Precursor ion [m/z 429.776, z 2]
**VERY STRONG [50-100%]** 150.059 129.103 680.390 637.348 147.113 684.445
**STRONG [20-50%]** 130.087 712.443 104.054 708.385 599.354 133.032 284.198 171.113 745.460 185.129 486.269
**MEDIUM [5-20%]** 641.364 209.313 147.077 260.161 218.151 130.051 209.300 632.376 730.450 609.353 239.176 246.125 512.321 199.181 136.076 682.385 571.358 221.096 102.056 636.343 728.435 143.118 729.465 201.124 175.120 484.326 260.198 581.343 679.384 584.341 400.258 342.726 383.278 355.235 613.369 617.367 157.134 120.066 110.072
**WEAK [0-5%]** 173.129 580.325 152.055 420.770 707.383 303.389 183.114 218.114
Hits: {"ILRESLK": 0.98}
Modifications: none; Elemental formula: C38H71N11O11; Theoretical neutral mass: 857.5335 Da; Bond coverage: 6 of 6; Order not shown by the fragments: none
Explained peaks: 102.056 is Imm-E | 129.103 is y1-H2O | 130.087 is y1-NH3 | 147.113 is y1 | 199.181 is a2 | 260.198 is y2 | 383.278 is b3 | 420.770 is parent-H2O 2+ | 484.326 is a4 | 486.269 is int. LRES | 512.321 is b4 | 571.358 is a5 | 581.343 is b5-H2O | 599.354 is b5 | 632.376 is y5 | 684.445 is a6 | 712.443 is b6 | 728.435 is y6-NH3 | 745.460 is y6

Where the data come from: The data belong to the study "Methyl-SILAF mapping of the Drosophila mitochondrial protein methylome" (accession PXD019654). Species: Drosophila melanogaster. Protease: trypsin. Method used for fragmentation: HCD.